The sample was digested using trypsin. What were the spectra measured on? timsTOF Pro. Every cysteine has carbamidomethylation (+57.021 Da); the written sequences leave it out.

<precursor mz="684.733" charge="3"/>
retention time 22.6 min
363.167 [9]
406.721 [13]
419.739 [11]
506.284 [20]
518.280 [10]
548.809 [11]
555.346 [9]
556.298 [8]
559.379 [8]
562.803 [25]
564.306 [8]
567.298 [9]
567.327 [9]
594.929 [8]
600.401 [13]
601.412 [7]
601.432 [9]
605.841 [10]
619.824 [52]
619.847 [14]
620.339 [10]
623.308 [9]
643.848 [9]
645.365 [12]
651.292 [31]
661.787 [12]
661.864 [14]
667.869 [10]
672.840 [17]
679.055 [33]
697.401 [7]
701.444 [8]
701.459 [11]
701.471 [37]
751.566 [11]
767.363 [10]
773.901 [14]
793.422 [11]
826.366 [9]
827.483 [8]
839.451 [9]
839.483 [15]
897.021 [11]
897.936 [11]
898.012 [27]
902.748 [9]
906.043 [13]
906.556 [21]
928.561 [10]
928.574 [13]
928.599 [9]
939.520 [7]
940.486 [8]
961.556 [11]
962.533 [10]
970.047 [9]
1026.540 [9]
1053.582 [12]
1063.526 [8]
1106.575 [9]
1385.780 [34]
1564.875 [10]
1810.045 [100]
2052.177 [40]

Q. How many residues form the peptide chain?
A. It has 19 residues.

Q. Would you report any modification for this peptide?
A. None to report.

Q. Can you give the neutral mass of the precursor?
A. Take the m/z, subtract 1.00728, multiply what remains by 3, and you get 2051.177 Da.

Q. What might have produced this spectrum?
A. IEVARPATTNANITQLLVK [99%]

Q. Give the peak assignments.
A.
419.74 → b8^2
518.28 → b10-18^2
562.80 → b11^2
600.40 → y5
619.82 → b12^2
679.06 → prec-17^3
701.46 → y6
897.02 → y17-17^2
928.57 → y8
939.52 → b9
970.05 → y18^2
1810.05 → y17
2052.18 → prec

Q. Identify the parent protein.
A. DEAD-box ATP-dependent RNA helicase RhpA (CA606_05500, A0A290MIF8), residues 206 to 224; the same sequence is also encoded elsewhere (other genes: 1).

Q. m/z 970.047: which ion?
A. The peak at m/z 970.047 comes from y18^2, that is, the last 18 residues (EVARPATTNANITQLLVK), charge 2+.